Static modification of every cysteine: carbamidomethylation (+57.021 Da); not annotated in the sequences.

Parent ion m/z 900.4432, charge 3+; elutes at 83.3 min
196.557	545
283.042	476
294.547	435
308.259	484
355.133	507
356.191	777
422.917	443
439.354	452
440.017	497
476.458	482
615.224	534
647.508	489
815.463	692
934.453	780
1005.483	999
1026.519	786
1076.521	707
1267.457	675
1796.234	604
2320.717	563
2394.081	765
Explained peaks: 356.191 (b3), 934.453 (y9), 1005.483 (y10), 1026.519 (b9), 1076.521 (y11)
Potential peptides: {"VQQQQVVSEPQTEAAAAADNAISDTK": "weak, 60%", "other": "weak, 40%"}
Observed mass: 2698.308 Da

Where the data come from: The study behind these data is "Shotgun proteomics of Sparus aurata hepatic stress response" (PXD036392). The sample material stems from Sparus aurata. Experimental condition: material: liver; trial: overcrowding; time: 54 days. Proteins were proteolysed with trypsin. Analysis was carried out on Q Exactive.